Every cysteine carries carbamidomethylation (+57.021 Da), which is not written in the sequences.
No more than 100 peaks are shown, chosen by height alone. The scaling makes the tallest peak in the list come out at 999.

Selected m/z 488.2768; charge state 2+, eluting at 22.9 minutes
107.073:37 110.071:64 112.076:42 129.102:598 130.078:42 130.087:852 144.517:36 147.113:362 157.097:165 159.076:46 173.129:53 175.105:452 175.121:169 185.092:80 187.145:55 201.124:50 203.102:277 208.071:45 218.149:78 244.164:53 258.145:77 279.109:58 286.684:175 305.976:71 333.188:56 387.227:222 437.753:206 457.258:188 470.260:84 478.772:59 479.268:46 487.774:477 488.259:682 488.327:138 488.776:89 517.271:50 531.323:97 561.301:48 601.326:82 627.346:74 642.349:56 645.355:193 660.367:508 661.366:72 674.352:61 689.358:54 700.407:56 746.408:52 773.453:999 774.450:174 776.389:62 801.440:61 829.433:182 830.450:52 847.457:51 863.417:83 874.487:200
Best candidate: TTLERVEK (99%)
Chemical formula: C41H74N12O15
Error: -0.6 ppm
Share of listed intensity explained: 59%
Source protein: Alpha-mannosidase 2C1 (MAN2C1, Q9NTJ4)
Position in protein: 12-19
Measured neutral mass: 974.539 Da
Interpreted peaks:
- 773.453: y(6)+
- 130.087: y(1)-NH3+
- 129.102: y(1)-H2O+
- 660.367: y(5)+
- 175.105: a(2)+
- 147.113: y(1)+
- 203.102: b(2)+
- 387.227: y(6)++
- 437.753: y(7)++
- 874.487: y(7)+
- 829.433: b(7)+
- 774.450: y(6)+ 13C
- 531.323: y(4)+
- 601.326: b(5)+
- 185.092: b(2)-H2O+
- 258.145: y(2)-H2O+
- 661.366: y(5)+ 13C
- 801.440: a(7)+
- 642.349: y(5)-H2O+
- 700.407: b(6)+

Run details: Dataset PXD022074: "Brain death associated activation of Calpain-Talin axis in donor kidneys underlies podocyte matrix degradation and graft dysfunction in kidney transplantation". Material from Homo sapiens was analysed. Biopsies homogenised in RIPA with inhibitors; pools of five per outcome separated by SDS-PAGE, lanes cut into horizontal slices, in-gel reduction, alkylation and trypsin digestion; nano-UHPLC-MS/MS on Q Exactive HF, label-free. The protein sample was treated with trypsin for digestion. Source instrument: Q Exactive HF.